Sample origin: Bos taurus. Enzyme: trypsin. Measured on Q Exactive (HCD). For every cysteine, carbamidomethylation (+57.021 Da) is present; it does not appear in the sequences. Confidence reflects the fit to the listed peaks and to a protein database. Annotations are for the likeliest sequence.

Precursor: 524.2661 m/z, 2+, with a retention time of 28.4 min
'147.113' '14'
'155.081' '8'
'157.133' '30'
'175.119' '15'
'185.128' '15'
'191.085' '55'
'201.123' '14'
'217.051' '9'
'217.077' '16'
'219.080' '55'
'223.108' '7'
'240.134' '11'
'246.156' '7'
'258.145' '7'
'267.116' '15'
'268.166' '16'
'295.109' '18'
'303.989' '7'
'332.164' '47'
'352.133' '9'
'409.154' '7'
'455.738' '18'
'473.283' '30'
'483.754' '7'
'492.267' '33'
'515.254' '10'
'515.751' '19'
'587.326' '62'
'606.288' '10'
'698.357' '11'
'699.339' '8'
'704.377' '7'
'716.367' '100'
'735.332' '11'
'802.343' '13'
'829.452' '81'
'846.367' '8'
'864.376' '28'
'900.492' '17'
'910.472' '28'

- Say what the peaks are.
  y1 175.119, y2 246.156, y5 473.283, y6 587.326, y7 716.367, y8 829.452, y9 900.492, b2 219.080, b3 332.164, y7-H2O 698.357, y7-NH3 699.339, b2-CH4SO 155.081, b3-CH4SO 268.166, a2 191.085, p-CH4SO 2+ 492.267, p-NH3 2+ 515.751, int AL-CO 157.133, int AL 185.128

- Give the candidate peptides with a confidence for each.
  M(+15.99)ALENGGLAR (confidence 0.99)

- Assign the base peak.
  mz=716.367; ion=y7; description=the last 7 residues (ENGGLAR), charge 1+

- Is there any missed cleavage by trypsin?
  Zero.

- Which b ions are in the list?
  b2 and b3.

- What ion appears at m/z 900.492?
  Peak at m/z 900.492, assigned y9: the last 9 residues (ALENGGLAR), charge 1+.